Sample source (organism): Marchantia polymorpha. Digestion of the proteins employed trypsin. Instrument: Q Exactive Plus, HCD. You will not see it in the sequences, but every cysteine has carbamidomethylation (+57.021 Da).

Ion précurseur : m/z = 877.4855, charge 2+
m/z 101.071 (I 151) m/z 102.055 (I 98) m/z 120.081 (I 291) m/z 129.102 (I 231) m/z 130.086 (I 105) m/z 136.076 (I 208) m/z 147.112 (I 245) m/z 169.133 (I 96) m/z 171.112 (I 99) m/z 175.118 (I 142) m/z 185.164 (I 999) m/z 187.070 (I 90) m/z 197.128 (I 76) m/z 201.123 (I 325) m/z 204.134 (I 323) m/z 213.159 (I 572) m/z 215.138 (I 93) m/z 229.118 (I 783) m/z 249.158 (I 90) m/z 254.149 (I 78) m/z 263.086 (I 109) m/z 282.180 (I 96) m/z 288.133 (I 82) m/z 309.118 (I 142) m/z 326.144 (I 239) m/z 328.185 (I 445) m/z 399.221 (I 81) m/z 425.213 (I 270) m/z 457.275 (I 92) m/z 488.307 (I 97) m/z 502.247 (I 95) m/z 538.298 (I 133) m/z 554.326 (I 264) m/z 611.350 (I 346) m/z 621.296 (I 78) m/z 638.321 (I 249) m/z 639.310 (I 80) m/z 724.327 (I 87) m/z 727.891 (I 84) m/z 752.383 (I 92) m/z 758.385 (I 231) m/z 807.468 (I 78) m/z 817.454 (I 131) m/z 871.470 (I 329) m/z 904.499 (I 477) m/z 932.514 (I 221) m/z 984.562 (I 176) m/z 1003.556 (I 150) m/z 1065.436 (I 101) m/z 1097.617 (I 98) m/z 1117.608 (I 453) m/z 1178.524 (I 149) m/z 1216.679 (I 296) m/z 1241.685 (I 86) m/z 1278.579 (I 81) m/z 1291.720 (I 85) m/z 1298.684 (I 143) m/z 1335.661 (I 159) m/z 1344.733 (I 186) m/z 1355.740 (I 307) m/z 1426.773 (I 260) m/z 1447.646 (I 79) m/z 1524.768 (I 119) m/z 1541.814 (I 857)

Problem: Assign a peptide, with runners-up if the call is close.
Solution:
1. DLVAGGGSLLLM(+15.99)GPPGVGK - 90%

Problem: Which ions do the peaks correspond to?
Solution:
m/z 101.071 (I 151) [unknown] m/z 102.055 (I 98) [unknown] m/z 120.081 (I 291) [unknown] m/z 129.102 (I 231) [y1-H2O] m/z 130.086 (I 105) [y1-NH3] m/z 136.076 (I 208) [unknown] m/z 147.112 (I 245) [y1] m/z 169.133 (I 96) [unknown] m/z 171.112 (I 99) [unknown] m/z 175.118 (I 142) [unknown] m/z 185.164 (I 999) [unknown] m/z 187.070 (I 90) [unknown] m/z 197.128 (I 76) [unknown] m/z 201.123 (I 325) [a2] m/z 204.134 (I 323) [y2] m/z 213.159 (I 572) [unknown] m/z 215.138 (I 93) [unknown] m/z 229.118 (I 783) [b2] m/z 249.158 (I 90) [unknown] m/z 254.149 (I 78) [int PGV] m/z 263.086 (I 109) [unknown] m/z 282.180 (I 96) [unknown] m/z 288.133 (I 82) [unknown] m/z 309.118 (I 142) [unknown] m/z 326.144 (I 239) [unknown] m/z 328.185 (I 445) [b3] m/z 399.221 (I 81) [b4] m/z 425.213 (I 270) [unknown] m/z 457.275 (I 92) [y5] m/z 488.307 (I 97) [unknown] m/z 502.247 (I 95) [unknown] m/z 538.298 (I 133) [unknown] m/z 554.326 (I 264) [y6] m/z 611.350 (I 346) [y7] m/z 621.296 (I 78) [unknown] m/z 638.321 (I 249) [unknown] m/z 639.310 (I 80) [b8-H2O] m/z 724.327 (I 87) [unknown] m/z 727.891 (I 84) [unknown] m/z 752.383 (I 92) [b9-H2O] m/z 758.385 (I 231) [y8] m/z 807.468 (I 78) [y9-CH4SO] m/z 817.454 (I 131) [unknown] m/z 871.470 (I 329) [y9] m/z 904.499 (I 477) [unknown] m/z 932.514 (I 221) [unknown] m/z 984.562 (I 176) [y10] m/z 1003.556 (I 150) [unknown] m/z 1065.436 (I 101) [unknown] m/z 1097.617 (I 98) [unknown] m/z 1117.608 (I 453) [unknown] m/z 1178.524 (I 149) [unknown] m/z 1216.679 (I 296) [unknown] m/z 1241.685 (I 86) [y13] m/z 1278.579 (I 81) [unknown] m/z 1291.720 (I 85) [unknown] m/z 1298.684 (I 143) [unknown] m/z 1335.661 (I 159) [unknown] m/z 1344.733 (I 186) [unknown] m/z 1355.740 (I 307) [y15] m/z 1426.773 (I 260) [y16] m/z 1447.646 (I 79) [unknown] m/z 1524.768 (I 119) [unknown] m/z 1541.814 (I 857) [unknown]

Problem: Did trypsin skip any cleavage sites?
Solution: No, none.

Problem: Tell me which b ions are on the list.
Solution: b2, b3 and b4.